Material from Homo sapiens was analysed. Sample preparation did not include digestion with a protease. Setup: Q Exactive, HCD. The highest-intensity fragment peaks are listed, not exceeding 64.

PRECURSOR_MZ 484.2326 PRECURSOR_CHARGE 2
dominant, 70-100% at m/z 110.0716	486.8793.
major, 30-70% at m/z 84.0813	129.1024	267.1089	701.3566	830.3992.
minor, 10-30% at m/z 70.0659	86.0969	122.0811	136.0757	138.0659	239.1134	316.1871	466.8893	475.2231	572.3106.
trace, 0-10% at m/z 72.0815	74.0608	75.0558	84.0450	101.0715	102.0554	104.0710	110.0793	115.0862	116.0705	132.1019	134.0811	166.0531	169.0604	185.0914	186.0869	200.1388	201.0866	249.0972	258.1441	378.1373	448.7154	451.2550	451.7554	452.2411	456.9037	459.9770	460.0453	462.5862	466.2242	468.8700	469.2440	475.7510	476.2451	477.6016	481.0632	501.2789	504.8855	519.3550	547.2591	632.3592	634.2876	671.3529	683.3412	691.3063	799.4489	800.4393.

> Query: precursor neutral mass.
Evaluating 2 × (m/z − 1.00728) gives 966.451 Da.

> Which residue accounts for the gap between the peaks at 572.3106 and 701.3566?
Between the peaks lies a gap of 129.0460, matching glutamate (E), for which the residue mass is 129.0426.

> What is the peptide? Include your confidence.
HEEASRPAA
Assignment confidence: almost certain

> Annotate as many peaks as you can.
70.0659: imm P, 84.0450: imm E-18, 102.0554: imm E, 110.0716: imm H, 201.0866: int. EA, 239.1134: a2, 249.0972: b2-18, 258.1441: y3, 267.1089: b2, 378.1373: b3-18, 475.2231: prec-18(2+), 501.2789: y5, 572.3106: y6, 683.3412: y7-18, 701.3566: y7, 830.3992: y8